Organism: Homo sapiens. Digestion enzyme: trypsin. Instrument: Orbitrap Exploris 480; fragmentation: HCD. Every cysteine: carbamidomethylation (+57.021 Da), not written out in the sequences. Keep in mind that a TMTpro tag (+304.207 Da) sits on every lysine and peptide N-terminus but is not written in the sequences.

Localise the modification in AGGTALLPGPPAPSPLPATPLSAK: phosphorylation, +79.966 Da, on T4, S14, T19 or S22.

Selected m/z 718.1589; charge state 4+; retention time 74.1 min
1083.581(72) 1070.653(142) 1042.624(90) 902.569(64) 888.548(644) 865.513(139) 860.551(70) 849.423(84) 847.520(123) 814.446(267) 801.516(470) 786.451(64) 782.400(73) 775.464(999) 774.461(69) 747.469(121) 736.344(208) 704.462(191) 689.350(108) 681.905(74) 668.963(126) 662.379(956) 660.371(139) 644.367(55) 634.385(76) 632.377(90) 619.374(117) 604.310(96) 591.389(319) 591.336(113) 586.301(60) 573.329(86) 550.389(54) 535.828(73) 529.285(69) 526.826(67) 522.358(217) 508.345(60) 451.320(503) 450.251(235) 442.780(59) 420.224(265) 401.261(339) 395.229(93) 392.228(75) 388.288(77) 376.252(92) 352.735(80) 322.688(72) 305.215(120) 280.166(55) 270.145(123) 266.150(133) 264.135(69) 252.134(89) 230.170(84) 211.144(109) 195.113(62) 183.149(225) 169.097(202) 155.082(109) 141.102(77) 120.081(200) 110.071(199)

S22, not T19, is consistent with y5 2+ at 450.251 and y3 at 689.350. When tested against y5 2+ at 450.251 and y3 at 689.350, the placement at S22 holds and the placement at S14 does not. Judged by b5 at 662.379, b6 at 775.464 and b7 at 888.548, the fit is to S22 and not to T4. S22 is the modified position, so the peptide reads AGGTALLPGPPAPSPLPATPLS(ph)AK.

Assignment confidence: 99%
Explained peaks:
451.32 y1
522.36 y2
689.35 y3
450.25 y5 2+
376.25 b1
662.38 b5
775.46 b6
888.55 b7
1042.62 b9
704.46 y4-H3PO4
352.74 y4-H3PO4 2+
801.52 y5-H3PO4
401.26 y5-H3PO4 2+
902.57 y6-H3PO4
1070.65 y8-H3PO4
535.83 y8-H3PO4 2+
865.51 y15-H3PO4 2+
573.33 b4-H2O
644.37 b5-H2O
634.39 a5
747.47 a6
860.55 a7
141.10 internal-PA-CO
155.08 internal-PG
169.10 internal-PA
183.15 internal-LP-CO
195.11 internal-PP
211.14 internal-LP
252.13 internal-PGP
266.15 internal-PPA
270.15 internal-PAT
395.23 internal-PSPL
420.22 internal-PGPPA
305.22 whole tag